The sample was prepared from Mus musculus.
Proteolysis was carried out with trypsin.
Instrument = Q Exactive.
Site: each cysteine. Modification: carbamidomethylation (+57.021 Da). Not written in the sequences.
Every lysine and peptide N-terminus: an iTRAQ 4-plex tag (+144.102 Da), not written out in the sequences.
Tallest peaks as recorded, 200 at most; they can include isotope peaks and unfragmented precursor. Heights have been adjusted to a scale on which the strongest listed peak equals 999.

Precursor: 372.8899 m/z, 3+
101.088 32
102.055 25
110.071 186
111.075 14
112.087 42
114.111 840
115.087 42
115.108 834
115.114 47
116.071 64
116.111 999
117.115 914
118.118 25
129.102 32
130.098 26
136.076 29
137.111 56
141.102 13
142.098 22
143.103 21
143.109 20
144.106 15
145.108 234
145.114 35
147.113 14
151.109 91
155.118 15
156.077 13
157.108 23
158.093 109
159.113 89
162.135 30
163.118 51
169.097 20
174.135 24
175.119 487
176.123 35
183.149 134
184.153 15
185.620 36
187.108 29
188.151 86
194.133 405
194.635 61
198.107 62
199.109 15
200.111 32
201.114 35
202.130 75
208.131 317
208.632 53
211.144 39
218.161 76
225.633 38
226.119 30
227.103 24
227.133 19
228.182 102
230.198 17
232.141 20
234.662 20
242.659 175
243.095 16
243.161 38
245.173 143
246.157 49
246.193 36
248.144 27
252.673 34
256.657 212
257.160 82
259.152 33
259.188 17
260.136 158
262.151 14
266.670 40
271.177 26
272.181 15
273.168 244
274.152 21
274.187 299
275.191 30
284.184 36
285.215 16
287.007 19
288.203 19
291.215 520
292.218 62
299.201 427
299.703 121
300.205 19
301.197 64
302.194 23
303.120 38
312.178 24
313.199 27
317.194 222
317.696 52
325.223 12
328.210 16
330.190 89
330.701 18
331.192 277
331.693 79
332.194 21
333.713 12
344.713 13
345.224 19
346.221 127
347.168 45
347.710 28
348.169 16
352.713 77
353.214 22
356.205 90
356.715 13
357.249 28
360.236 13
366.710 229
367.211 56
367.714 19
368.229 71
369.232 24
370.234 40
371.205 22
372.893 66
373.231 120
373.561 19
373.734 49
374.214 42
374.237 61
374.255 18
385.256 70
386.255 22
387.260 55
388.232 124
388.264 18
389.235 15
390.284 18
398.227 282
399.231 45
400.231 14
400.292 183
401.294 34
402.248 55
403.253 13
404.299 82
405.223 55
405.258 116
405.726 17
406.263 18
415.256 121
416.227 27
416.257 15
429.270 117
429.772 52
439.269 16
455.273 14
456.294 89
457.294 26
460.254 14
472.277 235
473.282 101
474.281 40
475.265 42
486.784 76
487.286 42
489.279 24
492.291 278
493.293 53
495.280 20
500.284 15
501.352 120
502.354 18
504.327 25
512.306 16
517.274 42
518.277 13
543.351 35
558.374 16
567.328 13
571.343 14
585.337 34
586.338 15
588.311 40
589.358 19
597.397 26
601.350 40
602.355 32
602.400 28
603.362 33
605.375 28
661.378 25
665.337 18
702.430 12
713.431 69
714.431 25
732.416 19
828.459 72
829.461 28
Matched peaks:
116.11	reporter
117.12	reporter
114.11	reporter
115.11	reporter
175.12	y1
331.19	b3++
145.11	cleaved tag
366.71	b4++
260.14	b1
429.27	y6++
158.09	y1-NH3
456.29	y4
331.69	b3++ iso1
368.23	y3-NH3
385.26	y3
372.89	precursor+++
367.21	b4++ iso1
429.77	y6++ iso1
115.11	reporter
112.09	immonium R-NH3
266.67	b2++
176.12	y1 iso1
585.34	y5
457.29	y4 iso1
271.18	y2-NH3
661.38	b3
118.12	reporter iso1
102.06	immonium E
369.23	y3-NH3 iso1
157.11	y1-H2O
332.19	b3++ iso2
232.14	a1
367.71	b4++ iso2
732.42	b4
288.20	y2
439.27	y4-NH3
586.34	y5 iso1
567.33	y5-H2O
Plausible peptides:
#1 DKEAPLR 99%
Formula: C43[13C]6H85N13[15N]2O14 | Explained intensity: 38% | Source protein: Tektin-4 (Tekt4, Q149S1) | Measured neutral mass: 1115.648 Da | Residues the ladder does not order: none